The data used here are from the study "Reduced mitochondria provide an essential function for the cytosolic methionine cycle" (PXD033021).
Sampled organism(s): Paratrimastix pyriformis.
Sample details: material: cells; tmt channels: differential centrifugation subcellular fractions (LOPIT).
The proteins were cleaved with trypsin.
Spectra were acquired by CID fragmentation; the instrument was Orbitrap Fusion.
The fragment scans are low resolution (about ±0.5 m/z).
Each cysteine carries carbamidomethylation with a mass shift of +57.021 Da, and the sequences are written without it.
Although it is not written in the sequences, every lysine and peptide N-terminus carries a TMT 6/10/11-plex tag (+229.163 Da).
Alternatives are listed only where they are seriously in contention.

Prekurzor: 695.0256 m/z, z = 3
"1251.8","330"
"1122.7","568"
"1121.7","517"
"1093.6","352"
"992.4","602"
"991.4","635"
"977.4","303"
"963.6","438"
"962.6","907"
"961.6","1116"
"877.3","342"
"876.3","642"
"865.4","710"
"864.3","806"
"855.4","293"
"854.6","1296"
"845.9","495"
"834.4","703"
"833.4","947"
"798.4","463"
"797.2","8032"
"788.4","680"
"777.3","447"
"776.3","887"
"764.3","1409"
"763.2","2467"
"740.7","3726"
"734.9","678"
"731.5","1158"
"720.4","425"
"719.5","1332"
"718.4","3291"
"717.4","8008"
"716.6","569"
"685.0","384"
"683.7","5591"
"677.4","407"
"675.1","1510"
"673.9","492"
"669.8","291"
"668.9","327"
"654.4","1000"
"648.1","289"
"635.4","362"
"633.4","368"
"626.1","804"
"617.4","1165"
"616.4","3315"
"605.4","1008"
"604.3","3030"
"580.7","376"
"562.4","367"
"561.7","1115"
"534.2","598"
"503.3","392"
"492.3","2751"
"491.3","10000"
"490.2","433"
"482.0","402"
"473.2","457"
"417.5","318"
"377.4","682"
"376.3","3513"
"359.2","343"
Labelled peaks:
y1+ +K: 376.3
y2+ +D: 491.3
y3+ +L: 604.3
y4+ +D: 719.5
y5+ +G: 776.3
y6+ +G: 833.4
y8+ +CE: 1122.7
y9++ +F: 635.4
y10++ +P: 683.7
b2+ +CL: 503.3
b3+ +L: 616.4
b4+ +T: 717.4
b6+ +PF: 961.6
b7+ +C: 1121.7
b9++ +EG: 654.4
b11++ +GD: 740.7
b12++ +L: 797.2
b13++ +D: 854.6
y10-H2O++: 675.1
b10-H2O++: 673.9
b11-H2O++: 731.5
y8++ or b7++: 561.7
y1+ isotope: 377.4
y2+ isotope: 492.3
y3+ isotope: 605.4
b3+ isotope: 617.4
b4+ isotope: 718.4
y4+ isotope: 720.4
y5+ isotope: 777.3
Candidate sequences:
1) CLLTPFCEGGDLDK, probability 99%
Modifications: only the fixed ones
Elemental formula: C85[13C]8H149N19[15N]2O28S2
Precursor error: +0.9 ppm
Bond coverage: 12 of 13
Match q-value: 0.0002
Observed mass: 2082.055 Da